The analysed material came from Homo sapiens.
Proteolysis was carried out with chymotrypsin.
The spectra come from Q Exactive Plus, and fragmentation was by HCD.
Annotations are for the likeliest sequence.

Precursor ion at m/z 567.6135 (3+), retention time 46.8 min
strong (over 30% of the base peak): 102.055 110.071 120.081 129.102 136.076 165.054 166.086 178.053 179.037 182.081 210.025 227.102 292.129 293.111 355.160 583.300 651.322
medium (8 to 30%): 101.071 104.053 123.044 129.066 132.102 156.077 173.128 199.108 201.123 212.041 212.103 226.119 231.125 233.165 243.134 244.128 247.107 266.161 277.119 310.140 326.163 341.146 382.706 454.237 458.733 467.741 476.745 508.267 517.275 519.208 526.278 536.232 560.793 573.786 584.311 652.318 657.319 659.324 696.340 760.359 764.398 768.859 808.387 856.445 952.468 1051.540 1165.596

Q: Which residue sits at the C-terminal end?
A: Tyrosine (Y)

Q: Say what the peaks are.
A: 182.081 y1+ +Y, 310.140 y2+ +Q, 536.232 y4+ +PE, 266.161 b2+ +KH, 651.322 b7+, 326.163 b7++, 764.398 b8+ +I, 382.706 b8++, 952.468 b10+ +ST, 476.745 b10++, 1051.540 b11+ +V, 526.278 b11++, 1165.596 b12+ +N, 583.300 b12++, 696.340 b14++ +PE, 292.129 y2-H2O+, 293.111 y2-NH3+, 519.208 y4-NH3+, 467.741 b10-H2O++, 517.275 b11-H2O++, 341.146 internal NPE, 355.160 internal PEQ, 101.071 immonium Q, 102.055 immonium E, 110.071 immonium H, 136.076 immonium Y

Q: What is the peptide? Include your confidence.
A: KHGAGAEISTVNPEQY
Reliability: 99%

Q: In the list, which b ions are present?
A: b2, b7, b8, b10, b11, b12 and b14.

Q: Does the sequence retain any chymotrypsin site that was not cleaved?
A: None.

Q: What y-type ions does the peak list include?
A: y1, y2 and y4.

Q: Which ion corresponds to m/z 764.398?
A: The peak at m/z 764.398 is b8+: the first 8 residues (KHGAGAEI), charge 1+.